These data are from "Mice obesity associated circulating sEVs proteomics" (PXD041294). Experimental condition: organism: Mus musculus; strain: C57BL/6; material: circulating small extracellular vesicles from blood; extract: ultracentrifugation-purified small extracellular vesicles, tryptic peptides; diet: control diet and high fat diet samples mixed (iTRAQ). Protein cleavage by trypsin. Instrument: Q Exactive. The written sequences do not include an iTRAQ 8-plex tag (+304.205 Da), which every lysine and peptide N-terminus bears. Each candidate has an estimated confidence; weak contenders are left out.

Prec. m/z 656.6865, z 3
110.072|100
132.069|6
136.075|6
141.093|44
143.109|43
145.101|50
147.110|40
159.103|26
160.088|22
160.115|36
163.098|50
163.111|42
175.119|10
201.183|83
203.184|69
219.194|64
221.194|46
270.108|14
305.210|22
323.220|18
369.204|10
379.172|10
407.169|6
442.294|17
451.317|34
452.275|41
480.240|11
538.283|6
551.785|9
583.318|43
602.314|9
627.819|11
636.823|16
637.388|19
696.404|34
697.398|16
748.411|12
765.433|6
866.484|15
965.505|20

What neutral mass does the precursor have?
The value is 1967.038 Da, the product of (m/z − 1.00728) and 3.

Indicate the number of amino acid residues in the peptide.
Residues: 12.

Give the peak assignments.
451.317 (y1 +K); 637.388 (y3 +GE); 765.433 (y4 +Q); 866.484 (y5 +T); 636.823 (y9^2); 452.275 (b1 +F); 583.318 (b2 +M); 696.404 (b3 +L); 965.505 (b6 +PGD); 551.785 (b7^2 +H); 602.314 (b8^2 +T); 748.411 (y4-NH3); 627.819 (y9-H2O^2); 270.108 (int PGD); 407.169 (int PGDH); 110.072 (Imm-H); 305.210 (tag ion)

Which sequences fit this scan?
1) FMLPGDHTQGEK - 0.99

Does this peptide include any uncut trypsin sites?
It has none.

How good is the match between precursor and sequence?
-1.0 ppm, based on a calculated m/z of 656.6871.